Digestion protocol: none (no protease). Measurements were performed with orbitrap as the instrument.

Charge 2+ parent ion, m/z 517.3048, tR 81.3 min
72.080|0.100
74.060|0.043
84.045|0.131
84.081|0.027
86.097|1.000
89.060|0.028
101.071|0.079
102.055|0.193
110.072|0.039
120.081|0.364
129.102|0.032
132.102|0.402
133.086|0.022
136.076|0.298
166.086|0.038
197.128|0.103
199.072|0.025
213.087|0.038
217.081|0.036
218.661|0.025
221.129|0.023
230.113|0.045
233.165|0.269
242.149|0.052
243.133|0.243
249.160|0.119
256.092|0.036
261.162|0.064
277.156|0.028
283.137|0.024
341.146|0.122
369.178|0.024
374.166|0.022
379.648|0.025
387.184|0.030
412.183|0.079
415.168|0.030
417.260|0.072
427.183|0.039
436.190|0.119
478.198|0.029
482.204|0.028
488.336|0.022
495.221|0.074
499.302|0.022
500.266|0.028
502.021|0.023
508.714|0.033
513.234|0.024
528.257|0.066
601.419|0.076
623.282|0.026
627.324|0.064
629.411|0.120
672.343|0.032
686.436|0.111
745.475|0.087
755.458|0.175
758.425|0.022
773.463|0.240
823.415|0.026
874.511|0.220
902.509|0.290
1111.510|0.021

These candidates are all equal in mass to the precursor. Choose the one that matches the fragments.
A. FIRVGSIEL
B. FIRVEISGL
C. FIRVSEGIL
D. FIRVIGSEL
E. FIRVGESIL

The answer is FIRVIGSEL, option D.

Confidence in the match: near certain, 99%
Peaks accounted for: [(72.080, "imm. V"), (84.045, "imm. E-H2O"), (86.097, "imm. L/I"), (102.055, "imm. E"), (120.081, "imm. F"), (132.102, "y1+"), (199.072, "int. SE-H2O"), (217.081, "int. SE"), (233.165, "a2+"), (243.133, "y2-H2O+"), (261.162, "b2+"), (387.184, "y4-H2O+"), (417.260, "b3+"), (499.302, "b4-NH3+"), (500.266, "y5-H2O+"), (601.419, "a5+"), (629.411, "b5+"), (686.436, "b6+"), (745.475, "a7+"), (755.458, "b7-H2O+"), (773.463, "b7+"), (874.511, "a8+"), (902.509, "b8+")]